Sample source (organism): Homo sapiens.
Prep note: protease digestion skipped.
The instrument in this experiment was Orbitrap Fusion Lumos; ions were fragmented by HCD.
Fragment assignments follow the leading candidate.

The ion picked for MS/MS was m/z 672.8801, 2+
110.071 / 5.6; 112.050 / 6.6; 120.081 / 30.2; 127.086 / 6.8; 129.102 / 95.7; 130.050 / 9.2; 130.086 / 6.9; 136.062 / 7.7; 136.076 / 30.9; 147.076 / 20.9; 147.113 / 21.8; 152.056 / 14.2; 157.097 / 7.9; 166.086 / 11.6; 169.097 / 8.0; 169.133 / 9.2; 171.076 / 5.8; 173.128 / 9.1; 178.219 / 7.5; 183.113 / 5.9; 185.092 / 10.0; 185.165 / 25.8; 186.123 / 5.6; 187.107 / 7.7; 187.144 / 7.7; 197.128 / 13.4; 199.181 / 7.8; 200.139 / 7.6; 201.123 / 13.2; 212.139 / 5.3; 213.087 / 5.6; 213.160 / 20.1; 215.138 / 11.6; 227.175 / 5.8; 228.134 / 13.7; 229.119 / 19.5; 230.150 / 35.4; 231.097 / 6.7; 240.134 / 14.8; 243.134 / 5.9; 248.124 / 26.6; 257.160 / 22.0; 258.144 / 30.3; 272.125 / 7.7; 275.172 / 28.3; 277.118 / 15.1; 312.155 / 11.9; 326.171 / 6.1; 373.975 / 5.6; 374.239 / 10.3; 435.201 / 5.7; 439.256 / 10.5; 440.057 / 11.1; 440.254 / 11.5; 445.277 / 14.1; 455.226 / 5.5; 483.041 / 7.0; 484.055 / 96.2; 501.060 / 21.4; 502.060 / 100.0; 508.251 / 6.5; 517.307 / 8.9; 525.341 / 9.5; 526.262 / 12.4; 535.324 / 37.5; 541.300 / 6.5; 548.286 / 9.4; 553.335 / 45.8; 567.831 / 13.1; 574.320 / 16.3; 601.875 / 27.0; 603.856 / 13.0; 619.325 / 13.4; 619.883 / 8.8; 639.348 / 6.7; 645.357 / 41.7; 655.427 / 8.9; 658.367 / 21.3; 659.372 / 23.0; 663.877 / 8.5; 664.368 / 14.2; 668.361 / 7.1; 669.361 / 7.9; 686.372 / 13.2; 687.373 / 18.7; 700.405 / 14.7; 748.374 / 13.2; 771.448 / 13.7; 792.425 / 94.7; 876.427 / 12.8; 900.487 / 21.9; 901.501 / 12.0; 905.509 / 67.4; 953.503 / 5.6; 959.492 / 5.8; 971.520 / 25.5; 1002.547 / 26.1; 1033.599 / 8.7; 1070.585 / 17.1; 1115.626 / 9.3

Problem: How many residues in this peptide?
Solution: Peptide length = 12 residues.

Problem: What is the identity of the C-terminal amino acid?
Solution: Lysine, written K.

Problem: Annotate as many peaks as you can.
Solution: 147.113: y1, 275.172: y2, 374.239: y3, 445.277: y4, 574.320: y5, 645.357: y6, 792.425: y7, 905.509: y8, 1033.599: y9, 517.307: y9++, 567.831: y10++, 312.155: b3, 440.254: b4, 553.335: b5, 700.405: b6, 771.448: b7, 900.487: b8, 971.520: b9, 1070.585: b10, 129.102: y1-H2O, 130.086: y1-NH3, 257.160: y2-H2O, 258.144: y2-NH3, 535.324: b5-H2O, 953.503: b9-H2O, 183.113: a2, 525.341: a5, 663.877: prec-H2O++, 664.368: prec-NH3++, 272.125: internal-AEA, 120.081: imm F

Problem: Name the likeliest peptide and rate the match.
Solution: (pyro)-QVTKLFAEAVQK
Assignment confidence: 0.99

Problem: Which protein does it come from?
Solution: Carbamoyl-phosphate synthase [ammonia], mitochondrial (CPS1, P31327), residues 1468 to 1479.

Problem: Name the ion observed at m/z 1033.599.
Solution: m/z 1033.599 = y9; the last 9 residues (KLFAEAVQK), charge 1+.

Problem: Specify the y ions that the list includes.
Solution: y1, y2, y3, y4, y5, y6, y7, y8, y9 and y10.